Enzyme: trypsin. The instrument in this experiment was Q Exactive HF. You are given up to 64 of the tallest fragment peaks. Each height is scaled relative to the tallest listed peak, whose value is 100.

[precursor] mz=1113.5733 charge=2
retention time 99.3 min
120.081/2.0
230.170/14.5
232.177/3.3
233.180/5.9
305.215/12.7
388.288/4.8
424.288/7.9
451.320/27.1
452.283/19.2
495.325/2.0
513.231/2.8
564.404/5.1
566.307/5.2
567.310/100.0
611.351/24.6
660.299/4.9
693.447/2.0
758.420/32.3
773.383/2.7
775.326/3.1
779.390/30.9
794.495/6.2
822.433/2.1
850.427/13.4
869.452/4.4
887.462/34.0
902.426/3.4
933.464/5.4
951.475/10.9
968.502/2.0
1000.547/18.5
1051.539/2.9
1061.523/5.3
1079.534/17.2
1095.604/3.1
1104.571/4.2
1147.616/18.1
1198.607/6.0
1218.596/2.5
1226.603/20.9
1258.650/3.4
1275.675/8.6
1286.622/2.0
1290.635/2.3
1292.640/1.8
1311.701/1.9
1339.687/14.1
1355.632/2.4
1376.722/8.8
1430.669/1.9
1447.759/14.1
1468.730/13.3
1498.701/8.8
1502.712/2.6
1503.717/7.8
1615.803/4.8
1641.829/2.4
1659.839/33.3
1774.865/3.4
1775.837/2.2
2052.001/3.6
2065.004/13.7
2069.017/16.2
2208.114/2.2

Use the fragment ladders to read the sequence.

Neutral mass 2225.132 Da (precursor m/z 1113.5733, 2+).

From a start of water plus a proton (19.018), the y ions read from the C-terminal end:
y1 451.320: +432.302 = K(+304.21)
y2 611.351: +160.031 = C(+57.02)
y3 758.420: +147.069 = F
y4 887.462: +129.042 = E
y5 1000.547: +113.085 = L/I
y6 1147.616: +147.069 = F
y7 1275.675: +128.059 = Q
y8 1376.722: +101.047 = T
y9 1447.759: +71.037 = A
y11 1659.839: +212.080 = tentatively D + P, order unknown
y12 1774.865: +115.026 = D
End of the y ladder to MH+: 451.27 = F with the terminal +304.21

b-ion series, N-terminus onward, starting at 1.007 (a proton):
b1 452.283: +451.276 = F with the terminal +304.21
b2 567.310: +115.027 = D
b4 779.390: +212.080 = tentatively D + P, order unknown
b5 850.427: +71.037 = A
b6 951.475: +101.048 = T
b7 1079.534: +128.059 = Q
b8 1226.603: +147.069 = F
b9 1339.687: +113.084 = L/I
b10 1468.730: +129.043 = E
b11 1615.803: +147.073 = F
b12 1775.837: +160.034 = C(+57.02)
Last b ion to whole peptide (MH+, less water): 432.29 = K(+304.21)

From these steps alone: [TMTpro]-FD<212.080>ATQFLEFC[Carbamidomethyl]K[TMTpro]. Leu and Ile weigh the same, so both are written L.

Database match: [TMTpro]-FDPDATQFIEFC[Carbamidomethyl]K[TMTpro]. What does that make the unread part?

212.080: PD, 212.080 by calculation
Peptide mass: 2225.132 Da (calculated).

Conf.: confident, 99%
Marked peaks:
| m/z | ion |
|---|---|
| 120.081 | imm(F) |
| 305.215 | cleaved tag |
| 424.288 | a1 |
| 451.320 | y1 |
| 452.283 | b1 |
| 513.231 | internal-PDATQ |
| 567.310 | b2 |
| 611.351 | y2 |
| 660.299 | internal-PDATQF |
| 758.420 | y3 |
| 773.383 | y10-17(2+) |
| 779.390 | b4 |
| 822.433 | a5 |
| 850.427 | b5 |
| 869.452 | y4-18 |
| 887.462 | y4 |
| 933.464 | b6-18 |
| 951.475 | b6 |
| 1000.547 | y5 |
| 1051.539 | a7 |
| 1061.523 | b7-18 |
| 1079.534 | b7 |
| 1104.571 | prec-18(2+) |
| 1147.616 | y6 |
| 1198.607 | a8 |
| 1226.603 | b8 |
| 1258.650 | y7-17 |
| 1275.675 | y7 |
| 1339.687 | b9 |
| 1376.722 | y8 |
| 1447.759 | y9 |
| 1468.730 | b10 |
| 1615.803 | b11 |
| 1641.829 | y11-18 |
| 1659.839 | y11 |
| 1774.865 | y12 |
| 1775.837 | b12 |